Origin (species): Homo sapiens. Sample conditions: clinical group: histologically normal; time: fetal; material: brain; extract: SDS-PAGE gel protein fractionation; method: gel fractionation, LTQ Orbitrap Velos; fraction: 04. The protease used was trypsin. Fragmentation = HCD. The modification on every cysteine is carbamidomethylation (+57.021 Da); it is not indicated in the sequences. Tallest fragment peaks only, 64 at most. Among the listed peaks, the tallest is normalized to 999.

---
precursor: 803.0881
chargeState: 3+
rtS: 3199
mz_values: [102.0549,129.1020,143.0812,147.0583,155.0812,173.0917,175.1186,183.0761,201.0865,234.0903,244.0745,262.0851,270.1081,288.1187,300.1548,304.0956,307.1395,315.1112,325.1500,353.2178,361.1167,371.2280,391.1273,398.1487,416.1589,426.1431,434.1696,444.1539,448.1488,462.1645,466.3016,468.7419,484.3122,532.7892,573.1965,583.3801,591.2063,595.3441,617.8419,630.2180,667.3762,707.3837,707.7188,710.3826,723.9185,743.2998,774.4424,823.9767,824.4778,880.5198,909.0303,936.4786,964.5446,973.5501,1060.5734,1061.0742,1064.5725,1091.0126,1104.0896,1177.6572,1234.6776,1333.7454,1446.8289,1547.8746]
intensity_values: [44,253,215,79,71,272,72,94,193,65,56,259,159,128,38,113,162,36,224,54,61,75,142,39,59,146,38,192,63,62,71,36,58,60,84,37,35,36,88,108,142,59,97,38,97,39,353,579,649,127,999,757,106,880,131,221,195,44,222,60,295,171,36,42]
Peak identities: y17 2+ = 909.0303, y18 2+ = 973.5501, y8 = 936.4786, y15 2+ isotope = 824.4778, y15 2+ = 823.9767, y14 2+ = 774.4424, y11 = 1234.6776, y9 = 1064.5725, b4-H2O = 444.1539, y12 = 1333.7454, y12 2+ = 667.3762, y16 2+ = 880.5198, b6-H2O = 630.2180, y18-H2O 2+ = 964.5446, y13 2+ = 723.9185, y11 2+ = 617.8419, b5-H2O = 573.1965, int GIVT = 371.2280, y1 = 175.1186, b4 = 462.1645, y9 2+ = 532.7892, y10 = 1177.6572, Imm-E = 102.0549, y14 = 1547.8746, b7-H2O = 743.2998, y6 = 710.3826, a4 = 434.1696, int EGI = 300.1548, y13 = 1446.8289, y8 2+ = 468.7419, b5 = 591.2063
Best match: [Carbamyl]-EASMEGIVTIVGLKPETTYAVR (99%)
Chemical formula: C105H175N27O35S
Theoretical neutral mass: 2406.2465 Da
Share of listed intensity explained: 62%
Bonds covered: 13 of 21
Precursor neutral mass: 2406.242 Da
Stretches of unproven order: E1-M4, P15-E16, T17-V21